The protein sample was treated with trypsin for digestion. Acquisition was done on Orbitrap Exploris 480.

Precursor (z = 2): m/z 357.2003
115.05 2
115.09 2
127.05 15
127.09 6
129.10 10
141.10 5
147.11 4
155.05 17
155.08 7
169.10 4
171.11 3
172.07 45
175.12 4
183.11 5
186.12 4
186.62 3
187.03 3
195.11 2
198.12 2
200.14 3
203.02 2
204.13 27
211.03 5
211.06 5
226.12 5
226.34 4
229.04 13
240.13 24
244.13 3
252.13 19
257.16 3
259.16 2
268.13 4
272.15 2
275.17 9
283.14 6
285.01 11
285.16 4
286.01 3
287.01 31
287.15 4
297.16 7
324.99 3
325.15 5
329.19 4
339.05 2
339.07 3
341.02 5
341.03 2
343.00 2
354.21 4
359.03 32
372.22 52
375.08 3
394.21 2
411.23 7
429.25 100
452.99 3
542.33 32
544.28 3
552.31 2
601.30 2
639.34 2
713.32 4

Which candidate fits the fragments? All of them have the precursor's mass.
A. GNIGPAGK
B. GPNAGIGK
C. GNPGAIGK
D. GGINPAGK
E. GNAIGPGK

GNIGPAGK, candidate A.

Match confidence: 0.99
Fragment annotation: 429.25 [y5] | 372.22 [y4] | 172.07 [b2] | 542.33 [y6] | 204.13 [y2] | 155.05 [b2-NH3] | 129.10 [y1-H2O] | 275.17 [y3] | 155.08 [internal GP] | 283.14 [internal GPAG] | 127.09 [internal GP-CO] | 226.12 [internal GPA] | 325.15 [b4-NH3] | 141.10 [internal PA-CO] | 186.12 [y2-H2O] | 268.13 [b3-NH3] | 285.16 [b3] | 147.11 [y1] | 169.10 [internal PA] | 354.21 [y4-H2O] | 257.16 [a3] | 186.62 [y4 2+] | 171.11 [internal IG] | 639.34 [y7-NH3]